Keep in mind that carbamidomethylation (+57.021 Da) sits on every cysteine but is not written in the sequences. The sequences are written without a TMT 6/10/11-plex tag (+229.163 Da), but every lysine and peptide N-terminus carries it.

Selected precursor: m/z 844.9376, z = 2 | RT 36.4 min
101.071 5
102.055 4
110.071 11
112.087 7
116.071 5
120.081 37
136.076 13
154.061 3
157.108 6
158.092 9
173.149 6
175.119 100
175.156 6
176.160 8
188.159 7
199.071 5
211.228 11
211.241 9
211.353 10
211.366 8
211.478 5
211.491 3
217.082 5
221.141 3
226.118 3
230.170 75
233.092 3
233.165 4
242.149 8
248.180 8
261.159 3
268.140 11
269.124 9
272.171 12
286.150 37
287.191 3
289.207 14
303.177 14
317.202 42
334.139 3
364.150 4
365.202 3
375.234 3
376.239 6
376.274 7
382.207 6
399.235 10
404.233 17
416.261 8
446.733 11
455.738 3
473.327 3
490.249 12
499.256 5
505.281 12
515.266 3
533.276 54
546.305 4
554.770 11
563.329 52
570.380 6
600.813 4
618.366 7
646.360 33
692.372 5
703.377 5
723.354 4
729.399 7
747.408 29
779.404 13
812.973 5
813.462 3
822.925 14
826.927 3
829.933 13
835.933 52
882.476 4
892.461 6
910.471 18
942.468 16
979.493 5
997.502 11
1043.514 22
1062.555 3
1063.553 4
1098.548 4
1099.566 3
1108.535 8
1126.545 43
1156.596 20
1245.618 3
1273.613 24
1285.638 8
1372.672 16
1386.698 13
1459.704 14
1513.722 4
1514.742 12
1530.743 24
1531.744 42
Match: SSELTYSEFIQR
ID confidence: 0.99
Mods: only the fixed ones | Monoisotopic mass: 1687.8620 Da | Precursor mass error: -0.8 ppm | From protein: ATP-dependent zinc metalloprotease FtsH (ftsH, A0ABX6NET4) | Residues: 32-43 | Observed mass: 1687.861 Da | Stretches of unproven order: none
Annotation:
imm(Q) 101.071
imm(E) 102.055
imm(R-NH3) 112.087
imm(F) 120.081
imm(Y) 136.076
y1-H2O 157.108
y1-NH3 158.092
y1 175.119
SE-H2O internal 199.071
SE internal 217.082
cleaved tag 230.170
FI-CO internal 233.165
IQ internal 242.149
FI internal 261.159
y2-NH3 286.150
a1 289.207
y2 303.177
b1 317.202
SEF internal 364.150
a2 376.239
y3-NH3 399.235
b2 404.233
y3 416.261
a3 505.281
b3-H2O 515.266
b3 533.276
y4-NH3 546.305
y4 563.329
a4 618.366
b4 646.360
y5 692.372
b5-H2O 729.399
b5 747.408
y6 779.404
precursor-H2O++ 835.933
a6 882.476
b6-H2O 892.461
b6 910.471
y7 942.468
b7-H2O 979.493
b7 997.502
y8 1043.514
a8 1098.548
b8-H2O 1108.535
b8 1126.545
y9 1156.596
a9 1245.618
b9 1273.613
y10 1285.638
y11 1372.672
b10 1386.698
b11 1514.742

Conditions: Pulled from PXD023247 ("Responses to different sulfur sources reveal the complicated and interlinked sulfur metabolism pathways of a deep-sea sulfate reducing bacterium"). The sample was obtained from Oceanidesulfovibrio marinus. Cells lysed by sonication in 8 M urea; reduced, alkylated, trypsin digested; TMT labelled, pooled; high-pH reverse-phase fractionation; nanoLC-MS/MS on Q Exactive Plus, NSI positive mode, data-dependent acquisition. Digestion protease: trypsin. Fragmentation by HCD; spectra measured on Q Exactive Plus.